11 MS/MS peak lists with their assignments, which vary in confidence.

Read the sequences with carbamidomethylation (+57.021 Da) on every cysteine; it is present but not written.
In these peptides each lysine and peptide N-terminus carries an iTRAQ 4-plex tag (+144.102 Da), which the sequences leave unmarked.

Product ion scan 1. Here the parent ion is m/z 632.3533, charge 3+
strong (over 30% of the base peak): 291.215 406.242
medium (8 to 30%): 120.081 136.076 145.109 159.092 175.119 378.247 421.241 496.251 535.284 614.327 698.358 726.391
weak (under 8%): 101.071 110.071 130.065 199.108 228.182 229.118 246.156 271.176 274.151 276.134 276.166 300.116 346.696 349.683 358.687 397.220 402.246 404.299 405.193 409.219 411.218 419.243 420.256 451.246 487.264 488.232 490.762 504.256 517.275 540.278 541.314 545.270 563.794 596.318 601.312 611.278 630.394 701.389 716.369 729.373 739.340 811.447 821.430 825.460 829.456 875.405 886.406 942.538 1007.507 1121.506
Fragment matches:
291.22: y1
145.11: tag ion
726.39: y5
698.36: b5-H2O
136.08: imm(Y)
378.25: y2
487.26: b3
541.31: y3
716.37: b5
825.46: y6
829.46: b6
811.45: b6-H2O
101.07: imm(Q)
942.54: b7
Putative peptide: DVQQTILQVGQYSK
Confidence: confident, 99%
Elemental formula: C78[13C]6H139N21[15N]2O26
Taxon: Mus musculus
Residues whose order the peaks leave open: D1-Q3, Q4-T5, G10-Q11

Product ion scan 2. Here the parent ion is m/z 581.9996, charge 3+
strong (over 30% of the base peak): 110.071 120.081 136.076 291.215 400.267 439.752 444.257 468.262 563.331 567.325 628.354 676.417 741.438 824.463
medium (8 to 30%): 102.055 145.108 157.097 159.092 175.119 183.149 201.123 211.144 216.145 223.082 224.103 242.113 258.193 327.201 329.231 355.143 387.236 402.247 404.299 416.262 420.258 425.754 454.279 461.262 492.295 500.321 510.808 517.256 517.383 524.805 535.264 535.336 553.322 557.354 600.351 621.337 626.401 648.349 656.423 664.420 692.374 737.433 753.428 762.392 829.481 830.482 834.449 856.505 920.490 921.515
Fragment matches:
120.08: imm(F)
563.33: b4
400.27: b3
291.22: y1
676.42: b5
567.33: y3
824.46: y6
136.08: imm(Y)
921.52: y7
329.23: b2
535.34: a4
145.11: tag ion
420.26: y2
737.43: y5
402.25: y2-H2O
216.15: b1
224.10: int PSG-H2O
242.11: int PSG
461.26: y7²⁺
102.06: imm(E)
Putative peptide: AIAYLFPSGLFEK
Confidence: confident, 99%
Elemental formula: C80[13C]6H130N16[15N]2O20
Taxon: Mus musculus
Residues whose order the peaks leave open: G9-L10

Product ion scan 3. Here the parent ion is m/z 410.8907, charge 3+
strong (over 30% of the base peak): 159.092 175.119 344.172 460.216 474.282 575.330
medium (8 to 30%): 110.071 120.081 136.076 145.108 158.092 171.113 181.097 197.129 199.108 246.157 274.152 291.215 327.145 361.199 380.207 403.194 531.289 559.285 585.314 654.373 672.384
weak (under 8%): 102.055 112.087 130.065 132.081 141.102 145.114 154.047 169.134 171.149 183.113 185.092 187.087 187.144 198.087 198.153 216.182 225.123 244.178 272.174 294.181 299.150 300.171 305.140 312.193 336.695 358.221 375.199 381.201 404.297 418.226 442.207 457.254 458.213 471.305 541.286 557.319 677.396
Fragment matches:
460.22: b3
575.33: y4
175.12: y1
159.09: imm(W)
344.17: y2-NH3
474.28: y3
361.20: y2
274.15: b1
531.29: a4
672.38: y5
403.19: b2
654.37: y5-H2O
145.11: tag ion
559.29: b4
246.16: a1
197.13: int VP
181.10: int PT-H2O
171.11: int PT-CO
158.09: y1-NH3
199.11: int PT
300.17: int LW
294.18: int PTL-H2O
375.20: a2
336.70: y5²⁺
457.25: y3-NH3
169.13: int VP-CO
272.17: int LW-CO
557.32: y4-H2O
112.09: imm(R-NH3)
312.19: int PTL
102.06: imm(E)
442.21: b3-H2O
Putative peptide: EEGVPTLWR
Confidence: confident, 99%
Elemental formula: C53[13C]3H87N14[15N]O16
Taxon: Mus musculus
Residues whose order the peaks leave open: none

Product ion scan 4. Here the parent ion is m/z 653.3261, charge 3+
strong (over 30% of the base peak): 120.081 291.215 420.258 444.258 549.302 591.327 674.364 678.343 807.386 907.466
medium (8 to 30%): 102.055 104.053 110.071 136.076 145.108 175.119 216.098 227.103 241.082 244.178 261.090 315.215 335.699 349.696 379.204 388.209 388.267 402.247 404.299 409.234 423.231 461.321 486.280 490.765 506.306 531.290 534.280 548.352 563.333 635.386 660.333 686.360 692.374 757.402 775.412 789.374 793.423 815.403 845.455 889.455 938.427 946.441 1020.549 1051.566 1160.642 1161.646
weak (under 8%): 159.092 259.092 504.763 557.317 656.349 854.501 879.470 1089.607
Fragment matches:
291.22: y1
444.26: b3
591.33: b4
807.39: y5
907.47: b7
420.26: y2
674.36: b5-H2O
678.34: y4
120.08: imm(F)
549.30: y3
145.11: tag ion
938.43: y6
402.25: y2-H2O
692.37: b5
775.41: b6-H2O
789.37: y5-H2O
531.29: y3-H2O
889.46: b7-H2O
660.33: y4-H2O
104.05: imm(M)
793.42: b6
241.08: int EE-H2O
1020.55: b8
563.33: a4
244.18: b1
102.06: imm(E)
216.10: int TN
261.09: int ME
315.22: b2
259.09: int EE
879.47: a7
Putative peptide: VAEFTTNLMEEEEK
Confidence: confident, 99%
Elemental formula: C79[13C]6H136N18[15N]2O30S
Taxon: Mus musculus
Residues whose order the peaks leave open: none

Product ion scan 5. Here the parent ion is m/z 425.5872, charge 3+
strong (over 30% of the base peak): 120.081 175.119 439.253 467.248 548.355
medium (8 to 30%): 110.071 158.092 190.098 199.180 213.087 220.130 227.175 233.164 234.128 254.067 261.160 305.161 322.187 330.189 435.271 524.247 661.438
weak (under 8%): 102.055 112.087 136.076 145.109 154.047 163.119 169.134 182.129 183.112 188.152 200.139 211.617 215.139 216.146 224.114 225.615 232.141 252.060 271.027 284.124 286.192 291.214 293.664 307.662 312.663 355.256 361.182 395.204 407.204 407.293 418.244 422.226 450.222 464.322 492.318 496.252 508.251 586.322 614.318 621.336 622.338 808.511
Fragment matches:
120.08: imm(F)
439.25: a3
467.25: b3
175.12: y1
548.36: y4
110.07: imm(H)
661.44: y5
330.19: b2
435.27: y3
305.16: y2-NH3
233.16: int FL-CO
234.13: b3²⁺
227.18: int LI
158.09: y1-NH3
199.18: int LI-CO
261.16: int FL
322.19: y2
145.11: tag ion
307.66: b4²⁺
216.15: b1
418.24: y3-NH3
808.51: y6
614.32: b4
450.22: b3-NH3
586.32: a4
112.09: imm(R-NH3)
225.62: b3-NH3²⁺
188.15: a1
Putative peptide: ANHFLILFR
Confidence: confident, 99%
Elemental formula: C59[13C]3H95N16[15N]O12
Taxon: Mus musculus
Residues whose order the peaks leave open: none

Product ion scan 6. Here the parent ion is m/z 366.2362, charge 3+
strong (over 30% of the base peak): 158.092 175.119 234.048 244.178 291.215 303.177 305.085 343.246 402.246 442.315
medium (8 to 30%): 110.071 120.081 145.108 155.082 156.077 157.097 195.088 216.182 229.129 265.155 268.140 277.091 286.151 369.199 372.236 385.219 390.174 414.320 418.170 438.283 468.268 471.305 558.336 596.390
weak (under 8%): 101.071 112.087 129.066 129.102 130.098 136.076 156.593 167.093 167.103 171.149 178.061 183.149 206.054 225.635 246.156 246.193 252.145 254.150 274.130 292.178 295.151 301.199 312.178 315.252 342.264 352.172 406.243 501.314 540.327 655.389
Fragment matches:
343.25: b2
175.12: y1
303.18: y3
442.32: b3
402.25: y4
244.18: b1
158.09: y1-NH3
145.11: tag ion
286.15: y3-NH3
558.34: y6
414.32: a3
216.18: a1
385.22: y4-NH3
596.39: b5
229.13: y2-NH3
155.08: int PG
157.10: int GV
501.31: y5
315.25: a2
246.16: y2
112.09: imm(R-NH3)
254.15: int VPG
101.07: int GA-CO
655.39: y7
129.07: int GA
129.10: int GV-CO
Putative peptide: VVVPGVVGAR
Confidence: confident, 99%
Elemental formula: C47[13C]3H89N14[15N]O12
Taxon: Mus musculus
Residues whose order the peaks leave open: none

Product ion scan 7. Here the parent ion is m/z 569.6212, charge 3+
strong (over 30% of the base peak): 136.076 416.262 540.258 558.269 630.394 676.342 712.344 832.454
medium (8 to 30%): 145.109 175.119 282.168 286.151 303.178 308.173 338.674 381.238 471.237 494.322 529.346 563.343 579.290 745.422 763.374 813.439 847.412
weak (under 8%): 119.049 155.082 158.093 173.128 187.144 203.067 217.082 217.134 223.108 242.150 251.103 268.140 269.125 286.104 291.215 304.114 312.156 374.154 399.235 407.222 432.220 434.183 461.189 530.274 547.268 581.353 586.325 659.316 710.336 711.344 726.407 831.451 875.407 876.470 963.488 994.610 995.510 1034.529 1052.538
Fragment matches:
136.08: imm(Y)
712.34: b5
558.27: b3
416.26: y3
630.39: y5
832.45: y7
540.26: b3-H2O
175.12: y1
303.18: y2
745.42: y6
529.35: y4
308.17: b1
286.15: y2-NH3
145.11: tag ion
471.24: b2
847.41: a6
530.27: a3
286.10: int SDT-H2O
304.11: int SDT
875.41: b6
399.24: y3-NH3
223.11: int YS-CO
203.07: int SD
158.09: y1-NH3
242.15: int LQ
1052.54: y9
155.08: int PG
217.08: int DT
995.51: y8
251.10: int YS
1034.53: y9-H2O
Putative peptide: YYSPGYSDTLLQR
Confidence: confident, 99%
Elemental formula: C75[13C]3H115N18[15N]O24
Taxon: Mus musculus
Residues whose order the peaks leave open: none

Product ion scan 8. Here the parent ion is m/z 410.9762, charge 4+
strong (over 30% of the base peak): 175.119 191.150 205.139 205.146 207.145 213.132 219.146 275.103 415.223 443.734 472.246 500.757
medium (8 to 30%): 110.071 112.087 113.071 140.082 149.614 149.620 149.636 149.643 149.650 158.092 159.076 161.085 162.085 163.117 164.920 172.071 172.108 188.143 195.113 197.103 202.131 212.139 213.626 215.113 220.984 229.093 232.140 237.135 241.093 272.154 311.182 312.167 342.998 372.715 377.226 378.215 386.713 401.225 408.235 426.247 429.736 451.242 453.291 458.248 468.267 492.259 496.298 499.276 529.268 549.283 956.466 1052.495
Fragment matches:
175.12: y1
500.76: y10²⁺
213.63: y4-H2O²⁺
426.25: y4-H2O
112.09: imm(R-NH3)
492.26: y10-NH3²⁺
549.28: y11²⁺
158.09: y1-NH3
172.11: y3²⁺
Putative peptide: AAGSLPMGAPTVTAPR
Confidence: tentative, 55%

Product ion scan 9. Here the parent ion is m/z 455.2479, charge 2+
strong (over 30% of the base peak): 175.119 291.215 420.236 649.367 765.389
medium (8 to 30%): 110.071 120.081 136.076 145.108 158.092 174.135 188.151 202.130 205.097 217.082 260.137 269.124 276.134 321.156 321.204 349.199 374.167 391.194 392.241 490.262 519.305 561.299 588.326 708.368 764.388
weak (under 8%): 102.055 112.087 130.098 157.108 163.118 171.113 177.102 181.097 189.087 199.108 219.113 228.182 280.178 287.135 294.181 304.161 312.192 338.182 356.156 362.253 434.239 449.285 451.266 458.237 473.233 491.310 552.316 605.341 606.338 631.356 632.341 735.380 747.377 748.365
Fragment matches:
175.12: y1
420.24: b3
145.11: tag ion
158.09: y1-NH3
349.20: b2
708.37: y6
561.30: y5
202.13: b1
174.14: a1
374.17: y3-NH3
519.31: b4
321.20: a2
588.33: b5-H2O
217.08: int SE
392.24: a3
490.26: y4
120.08: imm(F)
391.19: y3
112.09: imm(R-NH3)
287.14: y2-NH3
491.31: a4
189.09: int SE-CO
304.16: y2
102.06: imm(E)
606.34: b5
219.11: int FA
171.11: int AV
473.23: y4-NH3
735.38: b6
157.11: y1-H2O
Putative peptide: GFAVSER
Confidence: confident, 99%
Elemental formula: C37[13C]3H64N11[15N]O12
Taxon: Mus musculus
Residues whose order the peaks leave open: none

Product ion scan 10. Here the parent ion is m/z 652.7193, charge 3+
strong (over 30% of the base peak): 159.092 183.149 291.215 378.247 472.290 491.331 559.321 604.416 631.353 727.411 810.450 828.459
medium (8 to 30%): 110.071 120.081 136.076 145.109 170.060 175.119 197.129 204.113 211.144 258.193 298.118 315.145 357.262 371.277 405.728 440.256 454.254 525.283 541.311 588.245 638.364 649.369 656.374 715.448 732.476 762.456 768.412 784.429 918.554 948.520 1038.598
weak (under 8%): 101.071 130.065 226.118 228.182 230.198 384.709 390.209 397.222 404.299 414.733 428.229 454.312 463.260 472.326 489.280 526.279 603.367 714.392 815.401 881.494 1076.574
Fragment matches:
378.25: y2
159.09: imm(W)
291.22: y1
491.33: y3
559.32: b4
604.42: y4
810.45: b7-H2O
472.29: b3
828.46: b7
727.41: b6
183.15: int PI-CO
145.11: tag ion
315.15: int WQ
1038.60: b9
918.55: y6
715.45: y5-NH3
258.19: b1
541.31: b4-H2O
211.14: int PI
732.48: y5
525.28: int PIWQ
357.26: b2
638.36: b5-H2O
656.37: b5
230.20: a1
428.23: int IWQ
101.07: imm(Q)
397.22: int PIW
Putative peptide: LVDSPATPIWQLISK
Confidence: confident, 99%
Elemental formula: C86[13C]6H150N20[15N]2O24
Residues whose order the peaks leave open: P8-I9

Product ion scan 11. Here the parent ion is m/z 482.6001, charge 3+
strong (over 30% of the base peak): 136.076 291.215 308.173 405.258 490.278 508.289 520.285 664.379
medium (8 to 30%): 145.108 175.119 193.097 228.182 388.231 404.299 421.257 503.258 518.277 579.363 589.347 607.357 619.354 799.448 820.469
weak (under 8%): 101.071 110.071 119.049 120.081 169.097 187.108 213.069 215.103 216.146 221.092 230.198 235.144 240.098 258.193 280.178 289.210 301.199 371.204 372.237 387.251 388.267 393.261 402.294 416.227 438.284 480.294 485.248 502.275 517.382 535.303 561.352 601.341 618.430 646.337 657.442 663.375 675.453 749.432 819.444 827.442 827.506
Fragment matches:
136.08: imm(Y)
664.38: b5
405.26: y2
520.29: y3
291.22: y1
508.29: b3
490.28: b3-H2O
308.17: b1
589.35: b4-H2O
145.11: tag ion
421.26: b2
388.23: y2-NH3
619.35: y4
799.45: a6
503.26: y3-NH3
607.36: b4
579.36: a4
193.10: int GY-CO
502.28: y3-H2O
480.29: a3
280.18: a1
393.26: a2
215.10: int VD
187.11: int SV
827.44: b6
221.09: int GY
601.34: y4-H2O
169.10: int SV-H2O
Putative peptide: YISVGYVDNK
Confidence: confident, 99%
Elemental formula: C61[13C]6H104N14[15N]2O19
Residues whose order the peaks leave open: none

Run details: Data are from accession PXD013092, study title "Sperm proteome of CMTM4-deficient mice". Sample species: Mus musculus. Digestion: trypsin. Measured on Q Exactive.